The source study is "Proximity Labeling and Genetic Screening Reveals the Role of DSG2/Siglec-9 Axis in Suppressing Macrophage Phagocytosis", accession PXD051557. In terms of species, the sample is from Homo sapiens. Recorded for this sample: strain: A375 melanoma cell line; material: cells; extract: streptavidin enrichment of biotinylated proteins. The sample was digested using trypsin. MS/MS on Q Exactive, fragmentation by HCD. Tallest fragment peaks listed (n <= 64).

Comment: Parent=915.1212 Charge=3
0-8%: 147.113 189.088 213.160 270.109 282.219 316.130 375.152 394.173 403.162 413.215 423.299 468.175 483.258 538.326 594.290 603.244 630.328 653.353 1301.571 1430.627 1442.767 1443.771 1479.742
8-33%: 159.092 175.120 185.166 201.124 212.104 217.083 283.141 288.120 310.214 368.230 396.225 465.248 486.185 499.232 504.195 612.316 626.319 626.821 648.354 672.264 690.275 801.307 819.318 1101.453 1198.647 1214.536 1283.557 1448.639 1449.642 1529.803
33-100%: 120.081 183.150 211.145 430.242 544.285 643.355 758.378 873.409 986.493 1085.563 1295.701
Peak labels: 175.12 y1 +R; 430.24 y4 +PSA; 544.29 y5 +N; 643.36 y6 +V; 758.38 y7 +D; 873.41 y8 +D; 986.49 y9 +L; 1085.56 y10 +V; 1198.65 y11 +L; 1295.70 y12 +P; 648.35 y12++; 1442.77 y13 +F; 1529.80 y14 +S; 217.08 b2 +SE; 288.12 b3 +A; 375.15 b4 +S; 504.20 b5 +E; 690.28 b6 +W; 819.32 b7 +E; 1101.45 b10 +PNA; 1214.54 b11 +I; 1301.57 b12 +S; 1448.64 b13 +F; 413.22 y4-NH3; 270.11 b3-H2O; 486.19 b5-H2O; 672.26 b6-H2O; 801.31 b7-H2O; 1283.56 b12-H2O; 1430.63 b13-H2O; 189.09 a2; 183.15 int PL-CO; 185.17 int LV-CO; 201.12 int IS; 211.15 int PL; 212.10 int PN; 213.16 int LV; 283.14 int PNA; 310.21 int PLV; 316.13 int EW; 396.23 int PNAI; 403.16 int SEW; 423.30 int PLVL; 483.26 int PNAIS; 538.33 int PLVLD; 630.33 int PNAISF; 653.35 int PLVLDD; 120.08 F immonium; 159.09 W immonium; 1443.77 y13 13C; 1449.64 b13 13C
Putative peptide: SEASEWEPNAISFPLVLDDVNPSAR (90%)
Mods: none
Chemical formula: C121H183N31O42
Calculated mass: 2742.3137 Da
Precursor mass error: +10.2 ppm
Bonds covered: 19 of 24
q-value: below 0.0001
Protein: Discoidin domain-containing receptor 2 (DDR2, Q16832)
Organism: Homo sapiens
Observed mass: 2742.342 Da
Order not shown by the fragments: S1-E2, P8-A10, P22-A24